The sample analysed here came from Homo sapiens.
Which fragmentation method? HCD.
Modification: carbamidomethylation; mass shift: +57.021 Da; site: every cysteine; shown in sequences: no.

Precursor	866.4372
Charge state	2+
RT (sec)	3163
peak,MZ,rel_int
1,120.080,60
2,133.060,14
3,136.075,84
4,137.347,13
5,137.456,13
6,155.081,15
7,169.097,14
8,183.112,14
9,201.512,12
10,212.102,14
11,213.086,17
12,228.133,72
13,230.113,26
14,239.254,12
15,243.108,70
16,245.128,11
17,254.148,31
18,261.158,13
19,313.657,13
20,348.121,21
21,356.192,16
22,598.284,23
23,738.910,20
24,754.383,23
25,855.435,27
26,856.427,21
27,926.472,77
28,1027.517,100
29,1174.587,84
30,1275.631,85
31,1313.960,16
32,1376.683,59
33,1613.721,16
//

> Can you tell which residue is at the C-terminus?
Tyrosine [Y].

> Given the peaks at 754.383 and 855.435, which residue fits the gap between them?
The residue matching the gap of 101.052 is threonine (T), residue mass 101.048.

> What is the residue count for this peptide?
Length: 15 residues.

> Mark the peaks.
y5 (598.284) | y6 +R (754.383) | y7 +T (855.435) | y8 +A (926.472) | y9 +T (1027.517) | y10 +F (1174.587) | y11 +T (1275.631) | y12 +T (1376.683) | b2 +LN (228.133) | b3 +Q (356.192) | internal-PG (155.081) | internal-QT-H2O (212.102) | internal-QT (230.113) | internal-NQ (243.108) | internal-PGV (254.148) | imm F (120.080) | imm Y (136.075)

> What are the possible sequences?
{"LNQTTFTATRPGVYY": 0.99}

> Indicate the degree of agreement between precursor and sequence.
Using the theoretical m/z of 866.4387, one obtains an error of -1.7 ppm.

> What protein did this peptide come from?
Cytochrome c oxidase subunit 2 (MT-CO2, P00403), residues 179 to 193.

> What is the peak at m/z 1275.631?
Peak m/z 1275.631 -> y11: the last 11 residues (TFTATRPGVYY), charge 1+.